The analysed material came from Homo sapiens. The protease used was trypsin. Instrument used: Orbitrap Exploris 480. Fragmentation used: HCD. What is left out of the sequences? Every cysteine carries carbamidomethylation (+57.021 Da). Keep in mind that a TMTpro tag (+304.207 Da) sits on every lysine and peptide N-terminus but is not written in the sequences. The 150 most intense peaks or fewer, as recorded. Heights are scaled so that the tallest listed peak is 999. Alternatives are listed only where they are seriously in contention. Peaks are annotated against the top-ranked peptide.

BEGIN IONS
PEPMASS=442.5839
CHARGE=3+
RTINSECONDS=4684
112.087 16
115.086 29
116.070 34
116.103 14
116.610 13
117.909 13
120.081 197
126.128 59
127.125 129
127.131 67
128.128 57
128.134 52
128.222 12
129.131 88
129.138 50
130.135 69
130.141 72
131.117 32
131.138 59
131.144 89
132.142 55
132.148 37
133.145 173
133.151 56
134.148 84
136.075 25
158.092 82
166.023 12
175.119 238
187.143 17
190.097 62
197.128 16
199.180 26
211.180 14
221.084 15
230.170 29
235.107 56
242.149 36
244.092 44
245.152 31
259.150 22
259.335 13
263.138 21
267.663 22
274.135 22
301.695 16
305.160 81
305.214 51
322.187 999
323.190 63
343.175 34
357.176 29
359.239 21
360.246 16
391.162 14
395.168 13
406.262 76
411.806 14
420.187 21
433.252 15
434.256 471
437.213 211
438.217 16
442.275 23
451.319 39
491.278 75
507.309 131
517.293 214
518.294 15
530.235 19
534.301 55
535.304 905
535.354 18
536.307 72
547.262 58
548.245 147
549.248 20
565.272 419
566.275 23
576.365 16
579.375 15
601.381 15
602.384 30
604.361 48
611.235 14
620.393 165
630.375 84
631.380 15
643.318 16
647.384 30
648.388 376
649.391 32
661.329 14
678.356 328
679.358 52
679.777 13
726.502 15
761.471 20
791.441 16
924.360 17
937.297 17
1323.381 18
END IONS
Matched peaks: imm(R-NH3) at 112.087, imm(F) at 120.081, reporter at 126.128, reporter at 127.125, reporter at 127.131, reporter at 128.128, reporter at 128.134, reporter at 129.131, reporter at 129.138, reporter at 130.135, reporter at 130.141, reporter at 131.138, reporter at 131.144, reporter at 132.142, reporter at 132.148, reporter at 133.145, reporter at 133.151, reporter at 134.148, y1-NH3 at 158.092, y1 at 175.119, internal-LQ at 242.149, internal-QD at 244.092, y4-H2O^2 at 274.135, y2-NH3 at 305.160, whole tag at 305.214, y2 at 322.187, y2 iso1 at 323.190, internal-LQD at 357.176, internal-QDF at 391.162, a1 at 406.262, y3-NH3 at 420.187, b1 at 434.256, y3 at 437.213, y3 iso1 at 438.217, a2 at 507.309, b2-H2O at 517.293, b2-H2O iso1 at 518.294, b2 at 535.304, b2 iso1 at 536.307, y4-H2O at 547.262, y4-NH3 at 548.245, y4-NH3 iso1 at 549.248, y4 at 565.272, y4 iso1 at 566.275, a3 at 620.393, b3-H2O at 630.375, b3-H2O iso1 at 631.380, b3 at 648.388, b3 iso1 at 649.391, y5-NH3 at 661.329, y5 at 678.356, y5 iso1 at 679.358, b4 at 761.471, y6 at 791.441
Assignment: ETLLQDFR
Confidence in the match: almost certain
Calculated monoisotopic mass: 1324.7312 Da; Precursor error: -1.0 ppm; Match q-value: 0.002; From protein: Protein AMBP (AMBP, P02760); Taxon: Homo sapiens